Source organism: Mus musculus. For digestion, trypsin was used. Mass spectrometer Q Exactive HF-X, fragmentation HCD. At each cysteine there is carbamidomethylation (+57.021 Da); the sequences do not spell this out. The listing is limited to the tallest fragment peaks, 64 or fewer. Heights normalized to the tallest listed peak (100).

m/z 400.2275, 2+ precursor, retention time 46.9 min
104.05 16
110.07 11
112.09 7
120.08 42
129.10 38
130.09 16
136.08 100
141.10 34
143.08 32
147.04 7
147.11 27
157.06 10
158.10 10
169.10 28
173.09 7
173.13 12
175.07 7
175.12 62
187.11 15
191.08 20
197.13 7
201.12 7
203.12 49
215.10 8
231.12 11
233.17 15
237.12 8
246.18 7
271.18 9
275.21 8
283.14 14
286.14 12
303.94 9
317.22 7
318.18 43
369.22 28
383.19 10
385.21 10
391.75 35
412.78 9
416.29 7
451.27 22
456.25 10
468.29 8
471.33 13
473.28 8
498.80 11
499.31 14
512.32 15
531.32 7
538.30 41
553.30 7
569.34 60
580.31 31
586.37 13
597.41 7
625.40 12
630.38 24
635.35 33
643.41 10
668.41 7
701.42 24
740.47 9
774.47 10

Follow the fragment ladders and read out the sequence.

Precursor m/z 400.2275, charge 2+, neutral mass 798.440 Da.

y ladder as read from the C-terminus, with water plus a proton (19.018) as the base:
y1 175.12: +156.10 = R
y3 369.22: +194.10 = tentatively G + H, or P + P, order unknown
y4 468.29: +99.07 = V
y5 569.34: +101.05 = T
y6 668.41: +99.07 = V
From the final y ion to the full peptide (MH+): 131.04 = M

Together the steps give MVTV<gap 194.10>R, with each open stretch written as its mass.

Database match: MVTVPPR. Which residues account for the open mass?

194.10 = PP (calculated 194.106)
The peptide's calculated mass is 798.442 Da.

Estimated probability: 99%
Annotated peaks: imm(M) 104.05, imm(R-NH3) 112.09, y1+ 175.12, a2+ 203.12, b2+ 231.12, y3+ 369.22, y4-NH3+ 451.27, y4+ 468.29, y5+ 569.34, y6+ 668.41